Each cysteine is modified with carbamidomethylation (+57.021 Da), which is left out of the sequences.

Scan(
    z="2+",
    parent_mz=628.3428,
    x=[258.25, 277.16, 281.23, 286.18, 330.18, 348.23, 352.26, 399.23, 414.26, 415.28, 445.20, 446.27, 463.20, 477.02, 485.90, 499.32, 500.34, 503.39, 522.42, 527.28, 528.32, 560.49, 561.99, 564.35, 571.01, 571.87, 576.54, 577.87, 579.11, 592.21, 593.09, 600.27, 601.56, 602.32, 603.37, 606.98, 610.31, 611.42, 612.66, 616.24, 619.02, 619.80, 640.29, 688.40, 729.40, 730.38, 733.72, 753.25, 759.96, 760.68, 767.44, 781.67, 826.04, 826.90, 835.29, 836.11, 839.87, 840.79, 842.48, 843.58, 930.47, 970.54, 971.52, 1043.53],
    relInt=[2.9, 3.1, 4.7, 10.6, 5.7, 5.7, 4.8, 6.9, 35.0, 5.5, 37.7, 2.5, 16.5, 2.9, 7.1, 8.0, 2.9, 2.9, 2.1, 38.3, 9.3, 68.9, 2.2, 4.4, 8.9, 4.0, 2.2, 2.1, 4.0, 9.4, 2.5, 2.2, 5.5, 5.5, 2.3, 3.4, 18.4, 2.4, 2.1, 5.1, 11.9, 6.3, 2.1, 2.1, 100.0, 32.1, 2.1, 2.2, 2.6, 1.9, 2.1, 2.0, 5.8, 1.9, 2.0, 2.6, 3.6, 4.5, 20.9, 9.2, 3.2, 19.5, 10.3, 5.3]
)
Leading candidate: VWQIPEGGLTR
Chance of being right: 0.99
Other candidates: none
PTMs: none | Elemental formula: C57H90N16O16 | Theoretical neutral mass: 1254.6721 Da | Matched intensity: 49% | Bonds covered: 5 of 10 | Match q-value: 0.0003 | Stretches of unproven order: V1-W2, P5-E6, G8-R11
Peak identities:
b2	286.18
b3	414.26
b3 iso1	415.28
y4	446.27
a4	499.32
y5	503.39
b4	527.28
b4 iso1	528.32
y7	729.40
y7 iso1	730.38
y8	842.48
y8 iso1	843.58
y9	970.54
y9 iso1	971.52

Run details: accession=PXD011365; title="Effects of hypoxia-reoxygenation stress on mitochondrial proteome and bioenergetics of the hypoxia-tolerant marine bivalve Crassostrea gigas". The specimen is from Magallana gigas. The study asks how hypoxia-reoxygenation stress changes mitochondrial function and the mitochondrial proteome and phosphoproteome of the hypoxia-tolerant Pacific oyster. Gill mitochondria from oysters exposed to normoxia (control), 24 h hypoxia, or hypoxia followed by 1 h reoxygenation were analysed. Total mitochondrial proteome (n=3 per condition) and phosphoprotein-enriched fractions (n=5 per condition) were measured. Sample conditions: material: gill mitochondria; extract: phosphoprotein-enriched mitochondrial proteins. The protease used was trypsin. MS2 resolution: low (0.5 m/z tolerance).